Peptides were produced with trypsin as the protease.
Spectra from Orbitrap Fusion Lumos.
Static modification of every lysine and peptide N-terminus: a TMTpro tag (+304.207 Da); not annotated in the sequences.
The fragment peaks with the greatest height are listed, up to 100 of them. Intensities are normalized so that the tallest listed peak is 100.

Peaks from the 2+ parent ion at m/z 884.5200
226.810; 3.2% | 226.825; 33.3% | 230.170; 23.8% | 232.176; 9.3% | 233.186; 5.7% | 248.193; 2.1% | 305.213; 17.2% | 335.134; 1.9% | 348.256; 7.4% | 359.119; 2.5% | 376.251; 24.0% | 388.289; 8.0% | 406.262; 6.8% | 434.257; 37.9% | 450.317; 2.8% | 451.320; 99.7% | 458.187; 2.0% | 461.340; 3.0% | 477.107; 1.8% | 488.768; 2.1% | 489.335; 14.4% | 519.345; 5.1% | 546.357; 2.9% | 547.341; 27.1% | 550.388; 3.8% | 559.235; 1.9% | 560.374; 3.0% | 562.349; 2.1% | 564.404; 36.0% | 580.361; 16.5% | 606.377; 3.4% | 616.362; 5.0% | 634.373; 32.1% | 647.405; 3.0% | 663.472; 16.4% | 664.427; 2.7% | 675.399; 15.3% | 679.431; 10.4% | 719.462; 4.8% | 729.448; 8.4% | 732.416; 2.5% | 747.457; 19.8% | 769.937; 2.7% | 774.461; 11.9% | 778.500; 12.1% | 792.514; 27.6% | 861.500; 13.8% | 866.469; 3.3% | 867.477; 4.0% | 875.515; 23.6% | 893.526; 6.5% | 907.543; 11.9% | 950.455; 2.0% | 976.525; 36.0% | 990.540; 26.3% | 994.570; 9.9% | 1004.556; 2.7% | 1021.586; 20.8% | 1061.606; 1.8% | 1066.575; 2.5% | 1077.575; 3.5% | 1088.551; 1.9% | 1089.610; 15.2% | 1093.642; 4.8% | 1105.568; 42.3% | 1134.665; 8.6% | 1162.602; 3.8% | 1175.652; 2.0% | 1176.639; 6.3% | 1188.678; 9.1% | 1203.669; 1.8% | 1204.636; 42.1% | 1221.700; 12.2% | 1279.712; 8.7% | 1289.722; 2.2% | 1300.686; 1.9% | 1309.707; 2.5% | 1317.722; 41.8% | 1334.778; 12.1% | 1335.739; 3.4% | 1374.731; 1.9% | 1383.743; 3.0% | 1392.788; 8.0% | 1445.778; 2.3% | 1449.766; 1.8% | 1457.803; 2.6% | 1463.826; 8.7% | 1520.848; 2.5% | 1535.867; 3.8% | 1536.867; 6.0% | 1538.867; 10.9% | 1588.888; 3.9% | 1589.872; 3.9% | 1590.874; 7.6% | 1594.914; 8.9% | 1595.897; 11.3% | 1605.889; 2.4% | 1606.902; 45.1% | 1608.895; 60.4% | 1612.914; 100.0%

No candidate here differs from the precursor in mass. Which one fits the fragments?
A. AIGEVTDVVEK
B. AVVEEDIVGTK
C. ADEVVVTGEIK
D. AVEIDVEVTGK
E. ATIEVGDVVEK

Answer: A

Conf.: 99%
Labelled peaks: y1 at 451.320; b10 at 1317.722; b7 at 990.540; b1 at 376.251; b6 at 875.515; cleaved tag at 305.213; y2 at 580.361; b4 at 675.399; b8 at 1089.610; b2 at 489.335; y4 at 778.500; b5 at 774.461; y3 at 679.431; y6 at 994.570; b9 at 1188.678; y9 at 1279.712; y10 at 1392.788; a1 at 348.256; y5 at 893.526; y7 at 1093.642; a4 at 647.405; a2 at 461.340; b3 at 546.357; a10 at 1289.722; y2-H2O at 562.349
Likely interfering peptide: ELSINDEVIK/2 at m/z 884.52, with b2 at 547.341; y2 at 564.404; b3 at 634.373; y3 at 663.472; b4 at 747.457; y4 at 792.514; b5 at 861.500; y5 at 907.543; b6 at 976.525; y6 at 1021.586; b7 at 1105.568; y7 at 1134.665; b8 at 1204.636; y8 at 1221.700; y9 at 1334.778